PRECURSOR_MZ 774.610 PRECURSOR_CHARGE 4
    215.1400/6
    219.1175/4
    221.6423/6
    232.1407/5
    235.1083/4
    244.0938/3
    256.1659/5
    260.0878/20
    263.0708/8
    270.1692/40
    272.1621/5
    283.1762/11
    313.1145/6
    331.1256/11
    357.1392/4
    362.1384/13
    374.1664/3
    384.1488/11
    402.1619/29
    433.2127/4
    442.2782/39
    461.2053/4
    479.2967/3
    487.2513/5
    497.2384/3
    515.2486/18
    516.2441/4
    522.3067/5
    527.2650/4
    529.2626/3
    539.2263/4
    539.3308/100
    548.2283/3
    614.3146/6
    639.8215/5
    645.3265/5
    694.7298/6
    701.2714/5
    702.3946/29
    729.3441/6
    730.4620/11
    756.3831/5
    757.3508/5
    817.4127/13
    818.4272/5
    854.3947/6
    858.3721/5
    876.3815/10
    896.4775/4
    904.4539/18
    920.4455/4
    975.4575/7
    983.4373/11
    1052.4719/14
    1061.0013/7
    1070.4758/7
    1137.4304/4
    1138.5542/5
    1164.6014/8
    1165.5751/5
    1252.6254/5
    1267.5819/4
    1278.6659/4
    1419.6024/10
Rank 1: SGDAAIVDM[+15.9949]VPGKPM[+15.9949]C[+125.0477]VESFSDYPPLGR, probability 0.90
Matched peaks:
    215.1400/6 "unassigned"
    219.1175/4 "unassigned"
    221.6423/6 "y4++"
    232.1407/5 "y2"
    235.1083/4 "internal SF"
    244.0938/3 "internal GDA"
    256.1659/5 "internal AAI"
    260.0878/20 "b3"
    263.0708/8 "internal DM[+15.9949]"
    270.1692/40 "y5++"
    272.1621/5 "unassigned"
    283.1762/11 "internal PGK"
    313.1145/6 "b4-H2O"
    331.1256/11 "b4"
    357.1392/4 "unassigned"
    362.1384/13 "internal VDM[+15.9949]"
    374.1664/3 "a5"
    384.1488/11 "b5-H2O"
    402.1619/29 "b5"
    433.2127/4 "unassigned"
    442.2782/39 "y4"
    461.2053/4 "internal VDM[+15.9949]V"
    479.2967/3 "unassigned"
    487.2513/5 "a6"
    497.2384/3 "b6-H2O"
    515.2486/18 "b6"
    516.2441/4 "unassigned"
    522.3067/5 "y5-NH3"
    527.2650/4 "internal PGKPM[+15.9949]"
    529.2626/3 "unassigned"
    539.2263/4 "unassigned"
    539.3308/100 "y5"
    548.2283/3 "unassigned"
    614.3146/6 "b7"
    639.8215/5 "unassigned"
    645.3265/5 "unassigned"
    694.7298/6 "unassigned"
    701.2714/5 "unassigned"
    702.3946/29 "y6"
    729.3441/6 "b8"
    730.4620/11 "unassigned"
    756.3831/5 "unassigned"
    757.3508/5 "unassigned"
    817.4127/13 "unassigned"
    818.4272/5 "unassigned"
    854.3947/6 "unassigned"
    858.3721/5 "b9-H2O"
    876.3815/10 "b9"
    896.4775/4 "unassigned"
    904.4539/18 "y8"
    920.4455/4 "unassigned"
    975.4575/7 "unassigned"
    983.4373/11 "unassigned"
    1052.4719/14 "y18-NH3++"
    1061.0013/7 "y18++"
    1070.4758/7 "unassigned"
    1137.4304/4 "unassigned"
    1138.5542/5 "y10"
    1164.6014/8 "unassigned"
    1165.5751/5 "unassigned"
    1252.6254/5 "unassigned"
    1267.5819/4 "unassigned"
    1278.6659/4 "unassigned"
    1419.6024/10 "unassigned"

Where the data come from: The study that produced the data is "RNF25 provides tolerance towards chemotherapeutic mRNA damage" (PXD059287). Taxon: Homo sapiens. Enzyme used for proteolysis: trypsin. The instrument in this experiment was Q Exactive Plus; ions were fragmented by HCD.